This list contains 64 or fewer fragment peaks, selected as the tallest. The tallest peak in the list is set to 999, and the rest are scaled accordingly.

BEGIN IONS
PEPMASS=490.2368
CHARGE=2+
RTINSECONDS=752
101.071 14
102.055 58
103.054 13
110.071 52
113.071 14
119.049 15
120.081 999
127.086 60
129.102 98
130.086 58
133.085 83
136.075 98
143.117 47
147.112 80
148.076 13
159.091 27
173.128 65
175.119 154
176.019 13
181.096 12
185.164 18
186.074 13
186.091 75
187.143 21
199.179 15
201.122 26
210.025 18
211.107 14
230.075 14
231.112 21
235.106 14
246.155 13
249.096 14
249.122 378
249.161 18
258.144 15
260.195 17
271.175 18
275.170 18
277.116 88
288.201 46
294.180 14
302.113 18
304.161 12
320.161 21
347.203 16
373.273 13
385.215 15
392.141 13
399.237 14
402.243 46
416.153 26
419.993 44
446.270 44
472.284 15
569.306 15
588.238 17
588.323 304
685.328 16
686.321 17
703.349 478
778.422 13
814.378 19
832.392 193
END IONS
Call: FEDWNIR
P(correct): 0.99
Calculated monoisotopic mass: 978.4559 Da
Mass error: +3.2 ppm
Share of listed intensity explained: 69%
Observed mass: 978.459 Da
Order not fixed by the main ion series: none
Assigned peaks:
102.055	E immonium
120.081	F immonium
159.091	W immonium
175.119	y1
249.122	a2
271.175	y2-NH3
277.116	b2
288.201	y2
302.113	internal-DW
385.215	y3-NH3
392.141	b3
402.243	y3
416.153	internal-DWN
588.323	y4
685.328	y5-H2O
686.321	y5-NH3
703.349	y5
814.378	y6-H2O
832.392	y6

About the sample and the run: Species in the dataset: Dictyostelium discoideum and Salmonella enterica subsp. enterica serovar Typhimurium str. 14028S. Vacuole-enriched fractions run on NuPAGE 4-12% gel, each lane cut into 10 slices, reduced, alkylated, in-gel trypsin digestion, C18 desalting; nano-LC (EASY-nLC 1000, 15 cm C18, 30 min gradient) on Q Exactive Plus, DDA top-10 HCD. Sample details: fraction: gel slice 2. The proteins underwent trypsin digestion. Which fragmentation method? HCD.